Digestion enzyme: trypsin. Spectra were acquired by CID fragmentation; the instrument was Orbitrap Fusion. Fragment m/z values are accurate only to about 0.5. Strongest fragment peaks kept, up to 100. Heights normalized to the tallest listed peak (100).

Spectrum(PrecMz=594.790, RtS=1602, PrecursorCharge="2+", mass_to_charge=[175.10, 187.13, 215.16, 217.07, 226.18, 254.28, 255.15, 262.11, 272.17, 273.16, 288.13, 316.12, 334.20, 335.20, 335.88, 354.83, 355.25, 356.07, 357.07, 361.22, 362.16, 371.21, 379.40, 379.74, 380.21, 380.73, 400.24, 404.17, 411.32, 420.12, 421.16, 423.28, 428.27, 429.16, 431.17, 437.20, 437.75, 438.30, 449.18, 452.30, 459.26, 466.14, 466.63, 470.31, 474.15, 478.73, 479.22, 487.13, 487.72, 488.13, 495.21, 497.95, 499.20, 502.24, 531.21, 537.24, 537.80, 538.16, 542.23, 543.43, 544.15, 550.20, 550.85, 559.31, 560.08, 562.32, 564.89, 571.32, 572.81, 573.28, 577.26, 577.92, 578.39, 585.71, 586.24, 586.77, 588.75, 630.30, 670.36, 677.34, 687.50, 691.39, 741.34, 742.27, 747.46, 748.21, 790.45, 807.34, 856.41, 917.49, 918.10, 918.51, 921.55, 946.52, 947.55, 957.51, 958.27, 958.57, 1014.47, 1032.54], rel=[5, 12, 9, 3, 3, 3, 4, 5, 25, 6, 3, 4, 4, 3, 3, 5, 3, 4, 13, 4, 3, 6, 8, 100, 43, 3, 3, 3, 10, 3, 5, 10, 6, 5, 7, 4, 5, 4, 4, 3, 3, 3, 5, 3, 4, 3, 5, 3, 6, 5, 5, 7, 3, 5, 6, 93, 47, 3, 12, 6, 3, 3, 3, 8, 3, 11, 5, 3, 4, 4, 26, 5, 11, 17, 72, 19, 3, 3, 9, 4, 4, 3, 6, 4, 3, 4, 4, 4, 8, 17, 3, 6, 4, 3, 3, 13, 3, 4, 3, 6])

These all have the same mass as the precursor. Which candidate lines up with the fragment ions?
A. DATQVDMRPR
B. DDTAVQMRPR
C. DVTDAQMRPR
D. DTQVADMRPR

It is C, DVTDAQMRPR. Matched b and y fragment ions: 12 for A, 13 for B, 17 for C and 11 for D.

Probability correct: 99%
Peak assignments: {"y1": 175.10, "a2": 187.13, "b2": 215.16, "y2-17": 255.15, "y2": 272.17, "a3": 288.13, "b3": 316.12, "y6^2": 379.74, "y3-17": 411.32, "y3": 428.27, "b4": 431.17, "b5": 502.24, "y9^2": 537.24, "y4-17": 542.23, "y4": 559.31, "parent-18^2": 586.24, "parent-17^2": 586.77, "b6": 630.30, "y5-17": 670.36, "y6-17": 741.34, "y7-17": 856.41, "b8": 917.49, "y8-17": 957.51, "b9": 1014.47}